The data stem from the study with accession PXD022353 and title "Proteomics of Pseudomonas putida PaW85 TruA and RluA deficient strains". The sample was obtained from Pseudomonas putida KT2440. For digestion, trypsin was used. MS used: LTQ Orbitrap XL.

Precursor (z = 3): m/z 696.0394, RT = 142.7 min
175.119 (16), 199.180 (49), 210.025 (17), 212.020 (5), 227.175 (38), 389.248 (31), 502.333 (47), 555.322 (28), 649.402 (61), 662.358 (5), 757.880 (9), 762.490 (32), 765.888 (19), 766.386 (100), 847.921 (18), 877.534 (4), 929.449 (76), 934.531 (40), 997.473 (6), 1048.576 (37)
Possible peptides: {"LKGQGAPGSGGGANGDLFLTIR": 0.90}
PTMs: none; Elemental formula: C90H148N28O29; Calculated monoisotopic mass: 2085.0967 Da; Backbone bonds with an ion: 8 of 21; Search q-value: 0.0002; Protein: Curved DNA-binding protein (cbpA, Q88DH7); Residues: 190-211; Organism: Pseudomonas putida; Precursor neutral mass: 2085.096 Da
Interpreted peaks: {"y1": 175.119, "y3": 389.248, "y4": 502.333, "b6": 555.322, "y5": 649.402, "y16-NH3++": 757.880, "y6": 762.490, "y16++": 766.386, "y8": 934.531, "y9": 1048.576}